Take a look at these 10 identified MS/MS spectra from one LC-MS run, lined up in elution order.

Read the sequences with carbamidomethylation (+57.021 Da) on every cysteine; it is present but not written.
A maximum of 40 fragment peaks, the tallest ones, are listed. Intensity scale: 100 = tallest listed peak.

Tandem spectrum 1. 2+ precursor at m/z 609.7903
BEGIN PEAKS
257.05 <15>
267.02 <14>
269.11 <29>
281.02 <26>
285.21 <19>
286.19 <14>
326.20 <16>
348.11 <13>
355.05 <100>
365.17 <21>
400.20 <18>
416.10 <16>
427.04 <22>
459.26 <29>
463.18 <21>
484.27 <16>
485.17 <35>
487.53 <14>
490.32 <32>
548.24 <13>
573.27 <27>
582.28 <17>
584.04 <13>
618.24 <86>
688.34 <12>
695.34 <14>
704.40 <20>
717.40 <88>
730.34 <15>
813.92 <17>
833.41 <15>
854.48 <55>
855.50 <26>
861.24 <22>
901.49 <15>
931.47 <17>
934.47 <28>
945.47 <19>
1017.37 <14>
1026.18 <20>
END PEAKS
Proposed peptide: NSYHVQWER 99%
Monoisotopic mass: 1217.5578 Da | Error: +6.8 ppm | Explained intensity: 40% | Bonds covered: 5 of 8
Peak identities:
BEGIN PEAKS
257.05 <15> [none]
267.02 <14> [none]
269.11 <29> [none]
281.02 <26> [none]
285.21 <19> [none]
286.19 <14> [none]
326.20 <16> [none]
348.11 <13> [b3-NH3]
355.05 <100> [none]
365.17 <21> [b3]
400.20 <18> [none]
416.10 <16> [none]
427.04 <22> [none]
459.26 <29> [none]
463.18 <21> [none]
484.27 <16> [b4-H2O]
485.17 <35> [b4-NH3]
487.53 <14> [none]
490.32 <32> [y3]
548.24 <13> [none]
573.27 <27> [a5]
582.28 <17> [none]
584.04 <13> [none]
618.24 <86> [y4]
688.34 <12> [none]
695.34 <14> [none]
704.40 <20> [none]
717.40 <88> [y5]
730.34 <15> [none]
813.92 <17> [none]
833.41 <15> [none]
854.48 <55> [y6]
855.50 <26> [y6 M+1]
861.24 <22> [none]
901.49 <15> [none]
931.47 <17> [none]
934.47 <28> [none]
945.47 <19> [none]
1017.37 <14> [y7]
1026.18 <20> [none]
END PEAKS

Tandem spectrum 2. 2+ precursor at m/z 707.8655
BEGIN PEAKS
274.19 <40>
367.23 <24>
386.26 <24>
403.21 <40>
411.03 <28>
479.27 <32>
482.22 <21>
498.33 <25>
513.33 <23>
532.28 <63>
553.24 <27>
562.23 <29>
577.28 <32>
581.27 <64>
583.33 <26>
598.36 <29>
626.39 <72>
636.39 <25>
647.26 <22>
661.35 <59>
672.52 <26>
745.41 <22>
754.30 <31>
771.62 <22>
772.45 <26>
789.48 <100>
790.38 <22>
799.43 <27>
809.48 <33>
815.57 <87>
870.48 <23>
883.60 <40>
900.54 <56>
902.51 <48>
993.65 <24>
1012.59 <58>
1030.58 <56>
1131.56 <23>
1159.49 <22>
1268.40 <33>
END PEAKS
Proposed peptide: AAIEQLQEEEVR 99%
Monoisotopic mass: 1413.7100 Da | Error: +4.6 ppm | Explained intensity: 52% | Bonds covered: 9 of 11 | Taxon: Leishmania donovani
Peak identities:
BEGIN PEAKS
274.19 <40> [y2]
367.23 <24> [b4-H2O]
386.26 <24> [y3-NH3 or y6-H2O++]
403.21 <40> [y3]
411.03 <28> [none]
479.27 <32> [none]
482.22 <21> [none]
498.33 <25> [none]
513.33 <23> [b5]
532.28 <63> [y4]
553.24 <27> [none]
562.23 <29> [none]
577.28 <32> [none]
581.27 <64> [none]
583.33 <26> [none]
598.36 <29> [a6]
626.39 <72> [b6]
636.39 <25> [none]
647.26 <22> [none]
661.35 <59> [y5]
672.52 <26> [y11++]
745.41 <22> [none]
754.30 <31> [none]
771.62 <22> [none]
772.45 <26> [y6-NH3]
789.48 <100> [y6]
790.38 <22> [y6 M+1]
799.43 <27> [none]
809.48 <33> [none]
815.57 <87> [none]
870.48 <23> [none]
883.60 <40> [b8]
900.54 <56> [none]
902.51 <48> [y7]
993.65 <24> [none]
1012.59 <58> [b9]
1030.58 <56> [y8]
1131.56 <23> [none]
1159.49 <22> [y9]
1268.40 <33> [none]
END PEAKS

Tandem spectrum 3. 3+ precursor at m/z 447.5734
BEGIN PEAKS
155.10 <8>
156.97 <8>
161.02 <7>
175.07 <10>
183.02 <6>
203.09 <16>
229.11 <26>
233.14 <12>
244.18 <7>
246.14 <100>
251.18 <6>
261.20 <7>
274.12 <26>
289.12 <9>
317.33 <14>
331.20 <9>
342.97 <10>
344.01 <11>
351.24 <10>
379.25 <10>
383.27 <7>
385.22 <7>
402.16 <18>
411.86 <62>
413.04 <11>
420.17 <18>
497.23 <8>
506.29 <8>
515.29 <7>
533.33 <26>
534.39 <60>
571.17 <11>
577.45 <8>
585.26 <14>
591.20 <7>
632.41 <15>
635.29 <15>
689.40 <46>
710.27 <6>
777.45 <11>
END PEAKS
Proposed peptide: CIGALHGVIMNR 99%
Monoisotopic mass: 1339.6853 Da | Error: +9.7 ppm | Explained intensity: 50% | Bonds covered: 9 of 11 | Taxon: Leishmania donovani
Peak identities:
BEGIN PEAKS
155.10 <8> [none]
156.97 <8> [none]
161.02 <7> [none]
175.07 <10> [y1]
183.02 <6> [none]
203.09 <16> [none]
229.11 <26> [none]
233.14 <12> [none]
244.18 <7> [none]
246.14 <100> [a2]
251.18 <6> [none]
261.20 <7> [none]
274.12 <26> [b2]
289.12 <9> [y2]
317.33 <14> [none]
331.20 <9> [b3]
342.97 <10> [none]
344.01 <11> [none]
351.24 <10> [none]
379.25 <10> [none]
383.27 <7> [none]
385.22 <7> [none]
402.16 <18> [b4]
411.86 <62> [none]
413.04 <11> [none]
420.17 <18> [y3]
497.23 <8> [none]
506.29 <8> [none]
515.29 <7> [none]
533.33 <26> [y4]
534.39 <60> [y10++]
571.17 <11> [none]
577.45 <8> [none]
585.26 <14> [none]
591.20 <7> [none]
632.41 <15> [y5]
635.29 <15> [none]
689.40 <46> [y6]
710.27 <6> [none]
777.45 <11> [none]
END PEAKS

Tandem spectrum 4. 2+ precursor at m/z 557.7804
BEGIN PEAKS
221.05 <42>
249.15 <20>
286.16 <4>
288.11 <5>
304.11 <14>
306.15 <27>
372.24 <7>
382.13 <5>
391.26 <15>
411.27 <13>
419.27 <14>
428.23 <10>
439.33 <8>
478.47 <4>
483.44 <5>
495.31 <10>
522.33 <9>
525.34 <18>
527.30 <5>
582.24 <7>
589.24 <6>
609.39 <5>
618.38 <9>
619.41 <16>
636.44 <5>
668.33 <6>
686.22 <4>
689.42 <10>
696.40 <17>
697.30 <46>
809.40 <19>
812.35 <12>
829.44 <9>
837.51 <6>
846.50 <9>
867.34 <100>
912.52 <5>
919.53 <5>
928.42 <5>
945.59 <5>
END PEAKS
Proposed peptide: ASM[Oxidation]LSSDIFK 90%
Monoisotopic mass: 1113.5376 Da | Error: +7.7 ppm | Explained intensity: 21% | Bonds covered: 4 of 9
Peak identities:
BEGIN PEAKS
221.05 <42> [none]
249.15 <20> [none]
286.16 <4> [none]
288.11 <5> [b3-H2O]
304.11 <14> [none]
306.15 <27> [b3]
372.24 <7> [none]
382.13 <5> [none]
391.26 <15> [a4]
411.27 <13> [none]
419.27 <14> [b4]
428.23 <10> [none]
439.33 <8> [none]
478.47 <4> [none]
483.44 <5> [none]
495.31 <10> [none]
522.33 <9> [y4]
525.34 <18> [none]
527.30 <5> [none]
582.24 <7> [none]
589.24 <6> [none]
609.39 <5> [y5]
618.38 <9> [none]
619.41 <16> [none]
636.44 <5> [none]
668.33 <6> [none]
686.22 <4> [none]
689.42 <10> [none]
696.40 <17> [y6]
697.30 <46> [none]
809.40 <19> [y7]
812.35 <12> [none]
829.44 <9> [none]
837.51 <6> [none]
846.50 <9> [none]
867.34 <100> [none]
912.52 <5> [none]
919.53 <5> [none]
928.42 <5> [none]
945.59 <5> [none]
END PEAKS

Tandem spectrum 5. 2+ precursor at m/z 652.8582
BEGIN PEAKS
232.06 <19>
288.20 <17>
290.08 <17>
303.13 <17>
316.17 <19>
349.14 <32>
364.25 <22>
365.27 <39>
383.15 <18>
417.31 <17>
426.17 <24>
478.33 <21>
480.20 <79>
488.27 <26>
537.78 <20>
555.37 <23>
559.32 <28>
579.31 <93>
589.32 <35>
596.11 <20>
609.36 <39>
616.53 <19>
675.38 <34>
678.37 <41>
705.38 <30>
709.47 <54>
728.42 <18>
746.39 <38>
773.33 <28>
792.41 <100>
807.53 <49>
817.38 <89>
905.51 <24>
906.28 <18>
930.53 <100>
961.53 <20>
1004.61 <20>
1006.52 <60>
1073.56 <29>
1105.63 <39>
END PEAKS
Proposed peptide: QAVTLNVVMSSR 99%
Monoisotopic mass: 1303.6918 Da | Error: +7.7 ppm | Explained intensity: 43% | Bonds covered: 9 of 11
Peak identities:
BEGIN PEAKS
232.06 <19> [none]
288.20 <17> [none]
290.08 <17> [none]
303.13 <17> [none]
316.17 <19> [none]
349.14 <32> [y3]
364.25 <22> [none]
365.27 <39> [none]
383.15 <18> [b4-NH3]
417.31 <17> [none]
426.17 <24> [none]
478.33 <21> [none]
480.20 <79> [y4]
488.27 <26> [none]
537.78 <20> [none]
555.37 <23> [none]
559.32 <28> [none]
579.31 <93> [y5]
589.32 <35> [y11++]
596.11 <20> [none]
609.36 <39> [b6-H2O]
616.53 <19> [none]
675.38 <34> [none]
678.37 <41> [y6]
705.38 <30> [none]
709.47 <54> [none]
728.42 <18> [none]
746.39 <38> [none]
773.33 <28> [none]
792.41 <100> [y7]
807.53 <49> [b8-H2O]
817.38 <89> [none]
905.51 <24> [y8]
906.28 <18> [none]
930.53 <100> [none]
961.53 <20> [none]
1004.61 <20> [none]
1006.52 <60> [y9]
1073.56 <29> [none]
1105.63 <39> [y10]
END PEAKS

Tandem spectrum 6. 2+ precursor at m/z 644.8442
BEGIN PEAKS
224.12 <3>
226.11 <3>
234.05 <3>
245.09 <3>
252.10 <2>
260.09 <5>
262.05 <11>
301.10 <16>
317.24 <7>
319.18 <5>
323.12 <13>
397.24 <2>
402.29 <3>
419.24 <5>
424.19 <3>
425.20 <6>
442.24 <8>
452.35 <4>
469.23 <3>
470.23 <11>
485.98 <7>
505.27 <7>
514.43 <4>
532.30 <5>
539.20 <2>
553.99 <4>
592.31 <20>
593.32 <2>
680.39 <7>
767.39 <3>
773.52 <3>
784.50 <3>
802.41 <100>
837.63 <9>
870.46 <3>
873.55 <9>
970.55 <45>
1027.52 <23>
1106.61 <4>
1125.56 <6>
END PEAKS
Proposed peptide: FNGPAPISGMGIK 99%
Monoisotopic mass: 1287.6645 Da | Error: +7.2 ppm | Explained intensity: 77% | Bonds covered: 8 of 12
Peak identities:
BEGIN PEAKS
224.12 <3> [none]
226.11 <3> [none]
234.05 <3> [a2]
245.09 <3> [b2-NH3]
252.10 <2> [none]
260.09 <5> [y2]
262.05 <11> [b2]
301.10 <16> [b3-H2O]
317.24 <7> [y3]
319.18 <5> [b3]
323.12 <13> [none]
397.24 <2> [none]
402.29 <3> [none]
419.24 <5> [none]
424.19 <3> [none]
425.20 <6> [none]
442.24 <8> [none]
452.35 <4> [none]
469.23 <3> [b5-H2O]
470.23 <11> [b5-NH3]
485.98 <7> [y10++]
505.27 <7> [y5]
514.43 <4> [y11++]
532.30 <5> [none]
539.20 <2> [none]
553.99 <4> [none]
592.31 <20> [y6]
593.32 <2> [y6 M+1]
680.39 <7> [b7-NH3]
767.39 <3> [b8-NH3]
773.52 <3> [none]
784.50 <3> [none]
802.41 <100> [y8]
837.63 <9> [none]
870.46 <3> [none]
873.55 <9> [y9]
970.55 <45> [y10]
1027.52 <23> [y11]
1106.61 <4> [none]
1125.56 <6> [b12-NH3]
END PEAKS

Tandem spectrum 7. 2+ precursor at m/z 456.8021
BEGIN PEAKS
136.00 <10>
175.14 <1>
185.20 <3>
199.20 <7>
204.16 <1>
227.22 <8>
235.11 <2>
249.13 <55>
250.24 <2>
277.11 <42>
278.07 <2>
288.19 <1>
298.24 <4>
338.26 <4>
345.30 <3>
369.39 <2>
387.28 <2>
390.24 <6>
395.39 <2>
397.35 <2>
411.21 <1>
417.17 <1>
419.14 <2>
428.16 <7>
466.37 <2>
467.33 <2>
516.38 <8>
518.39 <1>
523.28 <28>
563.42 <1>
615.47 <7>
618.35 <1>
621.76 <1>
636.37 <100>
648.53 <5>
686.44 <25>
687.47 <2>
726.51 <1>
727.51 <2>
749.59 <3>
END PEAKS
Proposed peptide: LLAVEVLR 90%
Monoisotopic mass: 911.5804 Da | Error: +10.1 ppm | Explained intensity: 18% | Bonds covered: 5 of 7
Peak identities:
BEGIN PEAKS
136.00 <10> [none]
175.14 <1> [y1]
185.20 <3> [none]
199.20 <7> [a2]
204.16 <1> [none]
227.22 <8> [b2]
235.11 <2> [none]
249.13 <55> [none]
250.24 <2> [none]
277.11 <42> [none]
278.07 <2> [none]
288.19 <1> [none]
298.24 <4> [b3]
338.26 <4> [none]
345.30 <3> [none]
369.39 <2> [none]
387.28 <2> [y3]
390.24 <6> [none]
395.39 <2> [none]
397.35 <2> [b4]
411.21 <1> [none]
417.17 <1> [none]
419.14 <2> [none]
428.16 <7> [none]
466.37 <2> [none]
467.33 <2> [none]
516.38 <8> [y4]
518.39 <1> [none]
523.28 <28> [none]
563.42 <1> [none]
615.47 <7> [y5]
618.35 <1> [none]
621.76 <1> [none]
636.37 <100> [none]
648.53 <5> [none]
686.44 <25> [y6]
687.47 <2> [y6 M+1]
726.51 <1> [none]
727.51 <2> [none]
749.59 <3> [none]
END PEAKS

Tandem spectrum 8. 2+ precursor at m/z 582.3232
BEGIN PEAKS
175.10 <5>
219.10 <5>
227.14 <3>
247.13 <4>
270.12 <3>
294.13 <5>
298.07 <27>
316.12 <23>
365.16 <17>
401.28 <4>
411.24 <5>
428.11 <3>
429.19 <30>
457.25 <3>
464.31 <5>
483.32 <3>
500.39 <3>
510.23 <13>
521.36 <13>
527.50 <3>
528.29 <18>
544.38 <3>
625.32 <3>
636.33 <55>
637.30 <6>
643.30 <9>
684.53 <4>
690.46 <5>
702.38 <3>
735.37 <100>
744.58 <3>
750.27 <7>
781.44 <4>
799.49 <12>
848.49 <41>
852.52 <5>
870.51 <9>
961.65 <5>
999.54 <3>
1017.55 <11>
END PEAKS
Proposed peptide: DSLLVDGVAFK 99%
Monoisotopic mass: 1162.6234 Da | Error: +7.3 ppm | Explained intensity: 89% | Bonds covered: 9 of 10 | Taxon: Leishmania donovani
Peak identities:
BEGIN PEAKS
175.10 <5> [a2]
219.10 <5> [none]
227.14 <3> [none]
247.13 <4> [none]
270.12 <3> [none]
294.13 <5> [y2]
298.07 <27> [b3-H2O]
316.12 <23> [b3]
365.16 <17> [y3]
401.28 <4> [a4]
411.24 <5> [b4-H2O]
428.11 <3> [none]
429.19 <30> [b4]
457.25 <3> [none]
464.31 <5> [y4]
483.32 <3> [none]
500.39 <3> [a5]
510.23 <13> [b5-H2O]
521.36 <13> [y5]
527.50 <3> [none]
528.29 <18> [b5]
544.38 <3> [none]
625.32 <3> [b6-H2O]
636.33 <55> [y6]
637.30 <6> [y6 M+1]
643.30 <9> [b6]
684.53 <4> [none]
690.46 <5> [none]
702.38 <3> [none]
735.37 <100> [y7]
744.58 <3> [none]
750.27 <7> [none]
781.44 <4> [b8-H2O]
799.49 <12> [b8]
848.49 <41> [y8]
852.52 <5> [b9-H2O]
870.51 <9> [b9]
961.65 <5> [y9]
999.54 <3> [b10-H2O]
1017.55 <11> [b10]
END PEAKS

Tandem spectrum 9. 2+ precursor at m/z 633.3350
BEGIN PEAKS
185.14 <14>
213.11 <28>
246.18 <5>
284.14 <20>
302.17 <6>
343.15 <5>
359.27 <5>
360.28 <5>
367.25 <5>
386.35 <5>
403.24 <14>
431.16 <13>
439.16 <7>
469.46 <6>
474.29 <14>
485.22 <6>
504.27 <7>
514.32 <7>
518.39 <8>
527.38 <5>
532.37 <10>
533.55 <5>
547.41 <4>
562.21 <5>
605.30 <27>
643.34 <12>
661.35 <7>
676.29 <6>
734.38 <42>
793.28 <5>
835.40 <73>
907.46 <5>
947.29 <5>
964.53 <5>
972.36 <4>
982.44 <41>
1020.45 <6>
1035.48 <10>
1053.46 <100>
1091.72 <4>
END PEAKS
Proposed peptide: LVAFTEMDLAR 99%
Monoisotopic mass: 1264.6486 Da | Error: +5.4 ppm | Explained intensity: 86% | Bonds covered: 8 of 10
Peak identities:
BEGIN PEAKS
185.14 <14> [a2]
213.11 <28> [b2]
246.18 <5> [y2]
284.14 <20> [b3]
302.17 <6> [none]
343.15 <5> [none]
359.27 <5> [y3]
360.28 <5> [none]
367.25 <5> [none]
386.35 <5> [none]
403.24 <14> [a4]
431.16 <13> [b4]
439.16 <7> [none]
469.46 <6> [none]
474.29 <14> [y4]
485.22 <6> [none]
504.27 <7> [a5]
514.32 <7> [b5-H2O]
518.39 <8> [y9-H2O++]
527.38 <5> [y9++]
532.37 <10> [b5]
533.55 <5> [b5 M+1]
547.41 <4> [none]
562.21 <5> [none]
605.30 <27> [y5]
643.34 <12> [b6-H2O]
661.35 <7> [b6]
676.29 <6> [none]
734.38 <42> [y6]
793.28 <5> [none]
835.40 <73> [y7]
907.46 <5> [b8]
947.29 <5> [none]
964.53 <5> [y8-H2O]
972.36 <4> [none]
982.44 <41> [y8]
1020.45 <6> [b9]
1035.48 <10> [y9-H2O]
1053.46 <100> [y9]
1091.72 <4> [none]
END PEAKS

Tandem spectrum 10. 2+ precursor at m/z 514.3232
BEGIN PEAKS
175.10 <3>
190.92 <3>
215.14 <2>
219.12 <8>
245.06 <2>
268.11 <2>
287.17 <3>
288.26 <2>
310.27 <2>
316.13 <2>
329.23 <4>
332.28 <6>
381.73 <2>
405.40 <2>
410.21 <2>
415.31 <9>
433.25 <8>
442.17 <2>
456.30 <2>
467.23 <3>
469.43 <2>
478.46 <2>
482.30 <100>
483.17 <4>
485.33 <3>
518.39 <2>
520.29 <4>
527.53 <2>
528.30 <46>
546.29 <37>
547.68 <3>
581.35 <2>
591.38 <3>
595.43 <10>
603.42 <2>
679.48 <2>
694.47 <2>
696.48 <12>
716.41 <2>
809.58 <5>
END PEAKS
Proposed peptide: AFITIPPLR 99%
Monoisotopic mass: 1026.6226 Da | Error: +9.0 ppm | Explained intensity: 80% | Bonds covered: 6 of 8
Peak identities:
BEGIN PEAKS
175.10 <3> [y1]
190.92 <3> [none]
215.14 <2> [none]
219.12 <8> [b2]
245.06 <2> [none]
268.11 <2> [none]
287.17 <3> [none]
288.26 <2> [y2]
310.27 <2> [none]
316.13 <2> [none]
329.23 <4> [none]
332.28 <6> [b3]
381.73 <2> [none]
405.40 <2> [none]
410.21 <2> [none]
415.31 <9> [b4-H2O]
433.25 <8> [b4]
442.17 <2> [none]
456.30 <2> [none]
467.23 <3> [none]
469.43 <2> [none]
478.46 <2> [none]
482.30 <100> [y4]
483.17 <4> [y4 M+1]
485.33 <3> [none]
518.39 <2> [a5]
520.29 <4> [none]
527.53 <2> [none]
528.30 <46> [b5-H2O]
546.29 <37> [b5]
547.68 <3> [none]
581.35 <2> [none]
591.38 <3> [none]
595.43 <10> [y5]
603.42 <2> [none]
679.48 <2> [y6-NH3]
694.47 <2> [none]
696.48 <12> [y6]
716.41 <2> [none]
809.58 <5> [y7]
END PEAKS

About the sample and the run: The specimen is from Leishmania donovani. Experimental condition: strain: HU3; material: promastigote cells; time: mid-logarithmic growth phase; medium: RPMI with 10% fetal bovine serum and hemin. Proteins were cut into peptides with trypsin. Instrument of acquisition: LTQ Orbitrap Velos. MS2 resolution: low (0.5 m/z tolerance).